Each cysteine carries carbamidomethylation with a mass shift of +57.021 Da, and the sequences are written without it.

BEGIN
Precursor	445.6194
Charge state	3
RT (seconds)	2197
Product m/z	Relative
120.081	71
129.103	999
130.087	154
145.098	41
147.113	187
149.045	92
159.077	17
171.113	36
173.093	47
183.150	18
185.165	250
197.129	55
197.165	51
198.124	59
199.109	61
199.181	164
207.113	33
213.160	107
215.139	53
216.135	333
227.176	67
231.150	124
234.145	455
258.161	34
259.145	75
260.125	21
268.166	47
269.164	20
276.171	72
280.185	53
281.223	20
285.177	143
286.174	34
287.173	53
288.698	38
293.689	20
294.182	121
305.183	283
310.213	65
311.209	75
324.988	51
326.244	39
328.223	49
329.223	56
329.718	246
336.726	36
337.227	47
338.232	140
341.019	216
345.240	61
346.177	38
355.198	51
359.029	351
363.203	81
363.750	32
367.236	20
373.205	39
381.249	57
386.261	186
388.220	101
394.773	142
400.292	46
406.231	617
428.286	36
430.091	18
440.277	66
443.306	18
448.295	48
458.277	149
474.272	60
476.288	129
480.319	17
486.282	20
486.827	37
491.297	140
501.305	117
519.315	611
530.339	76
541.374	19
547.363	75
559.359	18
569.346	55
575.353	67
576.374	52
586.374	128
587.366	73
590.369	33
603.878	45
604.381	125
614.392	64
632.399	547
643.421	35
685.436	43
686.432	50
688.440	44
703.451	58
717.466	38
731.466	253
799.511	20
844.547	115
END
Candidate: KFSKLVLLTASK, probability 0.99
Modified residues: none | Chemical formula: C63H111N15O16 | Calculated monoisotopic mass: 1333.8333 Da | Mass error: +2.3 ppm | Taxon: Homo sapiens | Residues whose order the peaks leave open: none
Explained peaks: 120.081 F immonium; 129.103 y1-H2O; 130.087 y1-NH3; 145.098 internal TA-CO; 147.113 y1; 159.077 internal AS; 173.093 internal TA; 185.165 internal LV-CO; 197.129 internal LT-H2O; 199.181 internal LL-CO; 213.160 internal LV; 215.139 internal LT; 216.135 y2-H2O; 227.176 internal LL; 234.145 y2; 258.161 b2-H2O; 259.145 b2-NH3; 260.125 internal TAS; 268.166 internal LTA-H2O; 276.171 b2; 286.174 internal LTA; 287.173 y3-H2O; 293.689 b5-H2O^2; 294.182 b5-NH3^2; 305.183 y3; 310.213 internal LLT-H2O; 326.244 internal LVL; 328.223 internal LLT; 346.177 b3-NH3; 363.203 b3; 388.220 y4-H2O; 406.231 y4; 428.286 internal SKLV; 474.272 b4-NH3; 476.288 internal FSKL; 486.827 y9^2; 491.297 b4; 501.305 y5-H2O; 519.315 y5; 530.339 y10^2; 586.374 b5-H2O; 603.878 y11^2; 604.381 b5; 614.392 y6-H2O; 632.399 y6; 685.436 b6-H2O; 703.451 b6; 731.466 y7; 799.511 b7-NH3; 844.547 y8

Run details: This sample is of Homo sapiens origin. Digestion of the proteins employed trypsin. Acquired with HCD fragmentation.